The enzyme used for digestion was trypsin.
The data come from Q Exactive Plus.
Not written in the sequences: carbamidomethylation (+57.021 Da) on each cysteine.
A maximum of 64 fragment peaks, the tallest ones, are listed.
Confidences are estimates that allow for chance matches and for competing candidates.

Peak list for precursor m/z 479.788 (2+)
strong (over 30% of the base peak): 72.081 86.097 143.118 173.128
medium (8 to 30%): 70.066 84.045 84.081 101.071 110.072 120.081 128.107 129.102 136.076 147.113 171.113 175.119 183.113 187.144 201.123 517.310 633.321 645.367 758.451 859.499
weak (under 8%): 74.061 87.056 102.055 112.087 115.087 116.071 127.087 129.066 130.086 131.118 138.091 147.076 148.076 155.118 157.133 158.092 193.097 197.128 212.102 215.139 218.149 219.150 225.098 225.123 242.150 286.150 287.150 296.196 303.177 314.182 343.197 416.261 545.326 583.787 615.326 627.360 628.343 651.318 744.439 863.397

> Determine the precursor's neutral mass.
957.561 Da, from (m/z − 1.00728) × 2.

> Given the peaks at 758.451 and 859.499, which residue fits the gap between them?
Here the gap is 101.048, a match for threonine (T) with its residue mass of 101.048.

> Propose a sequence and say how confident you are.
VTLQTLQR - firm

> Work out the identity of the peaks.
{"immonium V": 72.081, "immonium L/I": 86.097, "a2": 173.128, "y1": 175.119, "y6": 758.451, "y5": 645.367, "y4": 517.310, "TL-CO internal": 187.144, "b2": 201.123, "immonium Q": 101.071, "b2-H2O": 183.113, "immonium Q-NH3": 84.045, "y7": 859.499, "immonium T": 74.061, "y5-NH3": 628.343, "LQ internal": 242.150, "TL internal": 215.139, "y3": 416.261, "immonium R-NH3": 112.087, "y2-NH3": 286.150, "y5-H2O": 627.360, "b3-H2O": 296.196, "y2": 303.177, "y1-NH3": 158.092, "y5-H2O^2": 314.182, "TL-H2O internal": 197.128, "TLQ internal": 343.197}

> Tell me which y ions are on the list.
y1, y2, y3, y4, y5, y6 and y7.

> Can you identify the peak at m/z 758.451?
The signal at m/z 758.451 is annotated y6: the last 6 residues (LQTLQR), charge 1+.

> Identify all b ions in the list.
b2.

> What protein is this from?
Exportin-1 (PTTT1_LOCUS33300, A0A8J9X6S1), residues 219 to 226.